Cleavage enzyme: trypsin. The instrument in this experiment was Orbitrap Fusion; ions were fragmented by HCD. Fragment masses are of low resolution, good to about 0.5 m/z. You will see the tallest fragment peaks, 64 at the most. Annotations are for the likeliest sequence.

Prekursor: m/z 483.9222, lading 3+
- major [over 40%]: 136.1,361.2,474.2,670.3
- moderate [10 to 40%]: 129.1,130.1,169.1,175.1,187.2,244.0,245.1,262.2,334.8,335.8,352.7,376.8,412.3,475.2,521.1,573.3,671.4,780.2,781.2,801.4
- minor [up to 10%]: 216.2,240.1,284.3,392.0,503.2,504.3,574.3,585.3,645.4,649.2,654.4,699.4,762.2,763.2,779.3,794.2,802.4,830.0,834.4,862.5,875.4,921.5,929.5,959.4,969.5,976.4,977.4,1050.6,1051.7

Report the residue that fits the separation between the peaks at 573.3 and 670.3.
A difference of 97.0 is observed; it matches proline (P), residue mass 97.1.

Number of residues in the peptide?
13 residues.

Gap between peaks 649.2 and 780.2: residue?
That is a gap of 131.0, so it matches methionine (M) (residue mass 131.0).

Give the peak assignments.
175.1: y1, 262.2: y2, 361.2: y3, 474.2: y4, 573.3: y5, 670.3: y6, 335.8: y6^2, 801.4: y7, 929.5: y8, 521.1: b5, 649.2: b6, 780.2: b7, 976.4: b9, 244.0: y2-H2O, 245.1: y2-NH3, 503.2: b5-H2O, 762.2: b7-H2O, 959.4: b9-NH3, 136.1: immonium Y, 475.2: y4 iso1, 574.3: y5 iso1, 671.4: y6 iso1, 781.2: b7 iso1, 802.4: y7 iso1, 977.4: b9 iso1

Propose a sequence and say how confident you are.
GGYDQKMPVIVSR [99%]

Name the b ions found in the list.
b5, b6, b7 and b9.

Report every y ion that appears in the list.
y1, y2, y3, y4, y5, y6, y7 and y8.

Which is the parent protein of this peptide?
Tyrosine-protein phosphatase non-receptor type 4 (Ptpn4, Q9WU22), residues 534 to 546.

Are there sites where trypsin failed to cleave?
Cleavage was missed after K6, for a total of 1.